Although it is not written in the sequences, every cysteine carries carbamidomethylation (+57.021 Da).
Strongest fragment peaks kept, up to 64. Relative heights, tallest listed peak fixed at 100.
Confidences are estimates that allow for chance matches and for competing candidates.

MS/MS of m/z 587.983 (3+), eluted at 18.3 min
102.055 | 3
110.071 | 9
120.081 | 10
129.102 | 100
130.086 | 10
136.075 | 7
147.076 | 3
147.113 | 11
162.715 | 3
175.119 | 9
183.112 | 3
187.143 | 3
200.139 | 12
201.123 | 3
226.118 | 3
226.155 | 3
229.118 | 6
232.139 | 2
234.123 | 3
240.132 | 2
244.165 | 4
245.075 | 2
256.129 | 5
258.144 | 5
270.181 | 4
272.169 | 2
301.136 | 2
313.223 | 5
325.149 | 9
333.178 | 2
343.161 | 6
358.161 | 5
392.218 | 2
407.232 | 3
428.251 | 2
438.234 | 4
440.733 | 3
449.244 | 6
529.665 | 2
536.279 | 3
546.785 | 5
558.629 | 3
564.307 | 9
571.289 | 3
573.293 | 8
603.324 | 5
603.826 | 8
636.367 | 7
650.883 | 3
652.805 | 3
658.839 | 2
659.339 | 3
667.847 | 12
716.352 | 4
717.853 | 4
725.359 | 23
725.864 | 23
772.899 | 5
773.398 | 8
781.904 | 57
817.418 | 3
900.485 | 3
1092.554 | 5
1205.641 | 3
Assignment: AKLDELSAKRETSGEK
Estimated confidence: probable
Formula: C73H128N22O28; Calculated mass: 1760.9268 Da; Intensity explained: 64%; Species: Homo sapiens; Residues whose order the peaks leave open: A1-K2, S7-S13, G14-E15
Labelled peaks: y1-H2O at 129.10, y14++ at 781.90, y13++ M+1 at 725.86, y13++ at 725.36, b2 at 200.14, y12++ at 667.85, y1 at 147.11, y1-NH3 at 130.09, y14-NH3++ at 773.40, b3 at 313.22, y10 at 1092.55, y2-H2O at 258.14, y14-H2O++ at 772.90, y10++ at 546.79, internal-LDE at 358.16, y11++ at 603.32, y13-H2O++ at 716.35, y12-NH3++ at 659.34, imm E at 102.06, y11 at 1205.64, b2-NH3 at 183.11, b4 at 428.25, y3 at 333.18, y12-H2O++ at 658.84

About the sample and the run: The biological material was derived from Homo sapiens. Sample details: treatment: untreated. Proteins were cut into peptides with trypsin. These are HCD spectra acquired on Orbitrap Exploris 240.